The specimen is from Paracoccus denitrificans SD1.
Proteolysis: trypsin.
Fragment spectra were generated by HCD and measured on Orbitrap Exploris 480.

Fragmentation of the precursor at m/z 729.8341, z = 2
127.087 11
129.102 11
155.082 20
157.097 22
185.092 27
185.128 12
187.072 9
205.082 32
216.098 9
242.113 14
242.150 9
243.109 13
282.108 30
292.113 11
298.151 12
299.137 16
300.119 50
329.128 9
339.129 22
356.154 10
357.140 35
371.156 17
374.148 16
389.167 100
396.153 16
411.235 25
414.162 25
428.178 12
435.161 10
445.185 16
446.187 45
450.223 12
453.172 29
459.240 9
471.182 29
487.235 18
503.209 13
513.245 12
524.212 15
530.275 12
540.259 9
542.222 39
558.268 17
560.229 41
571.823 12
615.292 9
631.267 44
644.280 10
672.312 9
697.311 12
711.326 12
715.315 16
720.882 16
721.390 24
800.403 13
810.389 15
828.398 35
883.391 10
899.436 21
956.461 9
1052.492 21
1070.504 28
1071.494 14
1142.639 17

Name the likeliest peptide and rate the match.
LAGGGMAGGGVAGGGPSDA
Chance of being right: 0.99
Next best: none

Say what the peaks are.
389.167 y4, 300.119 int(PSD), 446.187 y5, 631.267 y8, 560.229 y7, 542.222 y7-H2O, 828.398 b11, 357.140 int(GPSD), 205.082 y2, 282.108 int(PSD-H2O), 1070.504 b15, 185.092 int(PS), 157.097 int(GV), 1052.492 b15-H2O, 899.436 b12, 155.082 int(GP), 487.235 b6, 371.156 y4-H2O, 558.268 b7, 299.137 int(GGPS), 810.389 b11-H2O, 242.113 int(GPS), 243.109 int(AGGG), 503.209 y6, 800.403 a11, 185.128 b2, 530.275 a7, 428.178 y5-H2O, 711.326 b10-H2O, 292.113 y3, 127.087 int(GP-CO), 129.102 int(GV-CO), 883.391 y12-H2O, 956.461 b13, 615.292 b8, 459.240 a6, 672.312 b9, 187.072 y2-H2O, 540.259 b7-H2O, 242.150 b3

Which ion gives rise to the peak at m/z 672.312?
The signal at m/z 672.312 is annotated b9: the first 9 residues (LAGGGMAGG), charge 1+.

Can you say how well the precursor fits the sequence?
The theoretical value, m/z 729.8357, yields a relative error of -2.2 ppm.